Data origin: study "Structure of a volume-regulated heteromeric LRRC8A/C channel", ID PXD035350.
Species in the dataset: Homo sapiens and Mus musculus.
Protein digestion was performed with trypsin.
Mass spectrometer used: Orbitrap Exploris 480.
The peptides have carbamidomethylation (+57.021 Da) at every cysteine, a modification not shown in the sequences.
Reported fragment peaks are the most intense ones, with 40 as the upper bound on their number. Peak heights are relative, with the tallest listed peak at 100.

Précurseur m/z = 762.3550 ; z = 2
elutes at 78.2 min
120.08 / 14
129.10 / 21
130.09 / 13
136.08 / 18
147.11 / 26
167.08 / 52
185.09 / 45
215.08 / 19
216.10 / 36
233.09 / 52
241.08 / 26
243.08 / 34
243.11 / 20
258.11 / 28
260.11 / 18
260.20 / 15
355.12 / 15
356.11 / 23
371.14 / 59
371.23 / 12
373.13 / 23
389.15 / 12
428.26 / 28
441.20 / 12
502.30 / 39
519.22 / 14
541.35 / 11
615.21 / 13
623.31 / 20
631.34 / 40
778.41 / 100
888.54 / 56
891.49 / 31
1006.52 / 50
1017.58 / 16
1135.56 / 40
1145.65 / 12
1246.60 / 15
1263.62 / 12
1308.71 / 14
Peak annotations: imm F 120.08, y1-18 129.10, y1-17 130.09, y1 147.11, a2 233.09, b2-18 243.08, int NQ 243.11, int QE 258.11, int MQ 260.11, y2 260.20, int QED-18 355.12, b3-18 371.14, y3-17 371.23, int QED 373.13, b3 389.15, y4 502.30, int FENQ 519.22, b5-18 615.21, y10-18^2+ 623.31, y5 631.34, y6 778.41, y7 891.49, y8 1006.52, y9 1135.56, y10-17 1246.60, y10 1263.62
Shortlist:
- EMQEDIFENQLK (prob. 99%)
Calculated mass: 1522.6974 Da | Intensity explained: 67% | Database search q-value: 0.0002 | From protein: Centrosomal protein of 120 kDa (CEP120, Q8N960) | Species: Homo sapiens | Neutral mass: 1522.695 Da | Order taken from the database: E1-M2, N9-Q10